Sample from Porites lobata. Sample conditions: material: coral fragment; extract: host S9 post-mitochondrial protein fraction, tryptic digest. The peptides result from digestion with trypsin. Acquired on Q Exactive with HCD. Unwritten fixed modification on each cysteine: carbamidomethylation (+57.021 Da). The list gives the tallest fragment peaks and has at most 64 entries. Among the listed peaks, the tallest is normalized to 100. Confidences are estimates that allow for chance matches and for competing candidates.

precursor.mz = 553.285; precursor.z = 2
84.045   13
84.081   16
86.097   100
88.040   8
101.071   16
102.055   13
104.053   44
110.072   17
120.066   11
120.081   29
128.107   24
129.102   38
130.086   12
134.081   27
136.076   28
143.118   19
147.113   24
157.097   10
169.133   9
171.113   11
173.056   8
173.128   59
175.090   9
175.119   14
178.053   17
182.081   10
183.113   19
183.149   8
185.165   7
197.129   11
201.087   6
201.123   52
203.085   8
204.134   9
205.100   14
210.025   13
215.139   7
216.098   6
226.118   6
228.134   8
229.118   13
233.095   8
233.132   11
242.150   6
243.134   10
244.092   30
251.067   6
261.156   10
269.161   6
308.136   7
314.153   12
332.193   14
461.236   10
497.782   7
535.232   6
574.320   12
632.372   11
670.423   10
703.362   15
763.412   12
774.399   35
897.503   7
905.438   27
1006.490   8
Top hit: VTMAELEANK
Match confidence: 90%
Modifications: none
Molecular formula: C46H80N12O17S
Monoisotopic mass: 1104.5485 Da
Matched intensity: 56%
Backbone bonds with an ion: 9 of 9
Source protein: Galactokinase (PLOB_00005514, A0ABN8QF69)
Protein positions: 255-264
Observed mass: 1104.555 Da
Cleavage: one end was not made by the enzyme
Residues the ladder does not order: none
What each peak is:
84.045 → immonium E-H2O
84.081 → immonium K-NH3
86.097 → immonium L/I
102.055 → immonium E
104.053 → immonium M
129.102 → y1-H2O
130.086 → y1-NH3
147.113 → y1
173.128 → a2
175.090 → int(MA-CO)
183.113 → b2-H2O
201.087 → int(AE)
201.123 → b2
203.085 → int(MA)
205.100 → int(TM-CO)
215.139 → int(EL-CO)
233.095 → int(TM)
243.134 → int(EL)
261.156 → y2
314.153 → b3-H2O
332.193 → y3
461.236 → y4
574.320 → y5
703.362 → y6
774.399 → y7
905.438 → y8
1006.490 → y9